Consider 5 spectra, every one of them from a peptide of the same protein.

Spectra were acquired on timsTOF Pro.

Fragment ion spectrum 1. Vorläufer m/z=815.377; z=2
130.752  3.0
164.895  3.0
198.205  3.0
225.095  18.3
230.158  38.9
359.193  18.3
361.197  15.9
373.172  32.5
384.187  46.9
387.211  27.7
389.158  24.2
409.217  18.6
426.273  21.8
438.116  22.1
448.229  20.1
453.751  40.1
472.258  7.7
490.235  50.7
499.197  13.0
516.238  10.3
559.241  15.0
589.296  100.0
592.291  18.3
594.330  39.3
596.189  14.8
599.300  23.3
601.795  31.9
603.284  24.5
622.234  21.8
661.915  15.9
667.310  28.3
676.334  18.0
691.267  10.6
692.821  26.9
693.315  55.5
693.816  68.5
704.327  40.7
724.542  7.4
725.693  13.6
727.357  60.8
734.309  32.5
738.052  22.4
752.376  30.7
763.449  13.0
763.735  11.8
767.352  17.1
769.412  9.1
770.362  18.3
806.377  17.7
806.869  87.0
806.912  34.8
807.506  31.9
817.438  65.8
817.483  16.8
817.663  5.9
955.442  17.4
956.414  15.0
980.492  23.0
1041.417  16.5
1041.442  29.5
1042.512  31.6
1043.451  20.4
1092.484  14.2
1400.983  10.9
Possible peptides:
1. TKEMVSGTEEEYAR [0.98]
Peak labels: 409.217 y3, 667.310 y5, 1041.442 y9, 359.193 b3, 490.235 b4, 589.296 b5, 676.334 b6, 1092.484 b10, 806.377 precursor-H2O 2+, 806.869 precursor-NH3 2+

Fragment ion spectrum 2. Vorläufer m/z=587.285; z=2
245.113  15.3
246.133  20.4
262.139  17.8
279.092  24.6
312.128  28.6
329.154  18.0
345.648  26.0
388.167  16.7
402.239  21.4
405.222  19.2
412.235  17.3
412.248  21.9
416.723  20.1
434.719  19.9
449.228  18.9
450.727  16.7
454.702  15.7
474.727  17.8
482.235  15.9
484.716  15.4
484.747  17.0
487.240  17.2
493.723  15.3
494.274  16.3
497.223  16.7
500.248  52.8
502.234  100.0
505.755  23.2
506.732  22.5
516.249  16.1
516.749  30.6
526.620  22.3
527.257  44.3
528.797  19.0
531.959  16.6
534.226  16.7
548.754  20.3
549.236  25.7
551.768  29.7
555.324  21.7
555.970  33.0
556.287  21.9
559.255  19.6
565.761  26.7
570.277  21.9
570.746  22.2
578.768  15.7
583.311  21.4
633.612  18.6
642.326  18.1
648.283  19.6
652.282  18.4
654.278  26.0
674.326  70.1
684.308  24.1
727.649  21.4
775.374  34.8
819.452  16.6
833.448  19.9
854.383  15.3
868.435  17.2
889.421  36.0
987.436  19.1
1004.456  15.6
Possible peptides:
1. AVNNTFGHAKD [0.99]
Peak labels: 262.139 y2, 527.257 y5, 674.326 y6, 775.374 y7, 889.421 y8, 502.234 y9 2+, 551.768 y10 2+, 500.248 b5, 245.113 y2-NH3, 329.154 y6-NH3 2+, 493.723 y9-NH3 2+, 482.235 b5-H2O, 578.768 precursor-NH3 2+

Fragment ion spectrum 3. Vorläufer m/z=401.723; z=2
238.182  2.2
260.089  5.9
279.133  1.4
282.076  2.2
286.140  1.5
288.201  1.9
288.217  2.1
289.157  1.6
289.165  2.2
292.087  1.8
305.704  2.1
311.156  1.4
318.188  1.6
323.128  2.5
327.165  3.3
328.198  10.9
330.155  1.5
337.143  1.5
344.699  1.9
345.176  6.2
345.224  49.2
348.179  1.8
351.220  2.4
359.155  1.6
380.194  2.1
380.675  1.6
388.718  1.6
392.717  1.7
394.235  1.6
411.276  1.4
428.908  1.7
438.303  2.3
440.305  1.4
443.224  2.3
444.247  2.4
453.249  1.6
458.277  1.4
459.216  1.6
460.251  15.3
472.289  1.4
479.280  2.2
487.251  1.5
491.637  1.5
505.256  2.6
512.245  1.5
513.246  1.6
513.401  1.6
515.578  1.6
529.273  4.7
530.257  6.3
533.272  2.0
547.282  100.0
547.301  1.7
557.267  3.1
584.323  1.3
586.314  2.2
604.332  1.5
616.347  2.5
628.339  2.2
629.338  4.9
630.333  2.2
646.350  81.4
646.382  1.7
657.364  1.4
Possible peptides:
1. GVVSDGLR [0.99]
Peak labels: 288.201 y2, 345.224 y3, 460.251 y4, 547.282 y5, 646.350 y6, 328.198 y3-NH3, 443.224 y4-NH3, 529.273 y5-H2O, 530.257 y5-NH3, 392.717 precursor-H2O 2+, 260.089 SDG internal, 286.140 DGL internal, 359.155 VSDG internal

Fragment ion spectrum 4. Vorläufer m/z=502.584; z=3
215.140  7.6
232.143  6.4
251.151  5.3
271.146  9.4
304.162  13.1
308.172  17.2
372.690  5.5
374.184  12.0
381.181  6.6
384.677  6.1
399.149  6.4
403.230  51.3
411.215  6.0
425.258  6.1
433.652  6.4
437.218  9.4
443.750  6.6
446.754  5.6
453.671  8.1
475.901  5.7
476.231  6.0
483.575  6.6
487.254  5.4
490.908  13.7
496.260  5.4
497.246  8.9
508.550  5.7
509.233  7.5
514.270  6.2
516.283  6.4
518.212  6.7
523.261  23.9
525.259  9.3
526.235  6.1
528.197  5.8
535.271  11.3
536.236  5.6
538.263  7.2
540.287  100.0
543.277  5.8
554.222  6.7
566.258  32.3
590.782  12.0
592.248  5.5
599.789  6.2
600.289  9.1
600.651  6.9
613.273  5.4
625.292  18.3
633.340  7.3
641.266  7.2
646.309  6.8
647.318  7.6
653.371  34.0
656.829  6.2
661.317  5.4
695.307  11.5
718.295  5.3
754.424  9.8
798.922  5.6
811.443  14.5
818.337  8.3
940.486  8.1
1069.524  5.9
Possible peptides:
1. GHLEEEGTIHVER [0.99]
Peak labels: 304.162 y2, 403.230 y3, 540.287 y4, 653.371 y5, 754.424 y6, 811.443 y7, 940.486 y8, 1069.524 y9, 535.271 y9 2+, 599.789 y10 2+, 483.575 y12 3+, 308.172 b3, 437.218 b4, 566.258 b5, 695.307 b6, 523.261 y4-NH3, 590.782 y10-H2O 2+, 647.318 y11-H2O 2+, 538.263 a5, 215.140 TI internal, 251.151 HL internal, 509.233 HLEE internal, 600.289 y10 2+ isotope

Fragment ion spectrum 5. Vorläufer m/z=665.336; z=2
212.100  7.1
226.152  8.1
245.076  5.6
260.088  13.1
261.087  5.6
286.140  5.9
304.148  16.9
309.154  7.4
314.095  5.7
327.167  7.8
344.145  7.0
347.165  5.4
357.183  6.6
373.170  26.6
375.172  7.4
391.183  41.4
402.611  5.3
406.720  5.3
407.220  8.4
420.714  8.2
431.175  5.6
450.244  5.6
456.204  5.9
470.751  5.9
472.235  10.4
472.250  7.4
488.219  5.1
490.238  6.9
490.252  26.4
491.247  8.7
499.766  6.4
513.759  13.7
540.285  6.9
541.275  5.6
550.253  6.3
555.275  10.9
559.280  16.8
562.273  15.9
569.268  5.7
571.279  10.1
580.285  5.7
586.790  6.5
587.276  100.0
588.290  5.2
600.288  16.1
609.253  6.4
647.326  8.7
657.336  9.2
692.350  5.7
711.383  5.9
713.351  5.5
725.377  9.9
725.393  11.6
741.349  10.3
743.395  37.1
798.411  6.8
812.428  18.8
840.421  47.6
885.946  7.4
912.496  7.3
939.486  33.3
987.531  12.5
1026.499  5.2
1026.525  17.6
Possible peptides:
1. VDESRPGVVSDGL [0.99]
Peak labels: 304.148 y3, 391.183 y4, 490.252 y5, 743.395 y8, 450.244 y9 2+, 344.145 b3, 431.175 b4, 587.276 b5, 741.349 b7, 840.421 b8, 420.714 b8 2+, 939.486 b9, 1026.525 b10, 513.759 b10 2+, 571.279 b11 2+, 286.140 y3-H2O, 373.170 y4-H2O, 472.235 y5-H2O, 725.377 y8-H2O, 569.268 b5-H2O, 562.273 b11-H2O 2+, 559.280 a5, 812.428 a8, 245.076 DE internal, 260.088 SDG internal, 555.275 PGVVSD internal

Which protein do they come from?
Late embryogenesis abundant protein At3g53040 (LOC101492177, A0A1S3E2A8, Cicer arietinum).

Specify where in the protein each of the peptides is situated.
AVNNTFGHAKD (94-104), TKEMVSGTEEEYAR (241-254), VDESRPGVVSDGL (276-288), GVVSDGLR (282-289), GHLEEEGTIHVER (299-311).

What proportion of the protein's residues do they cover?
A total of 52 of 316 residues (16%).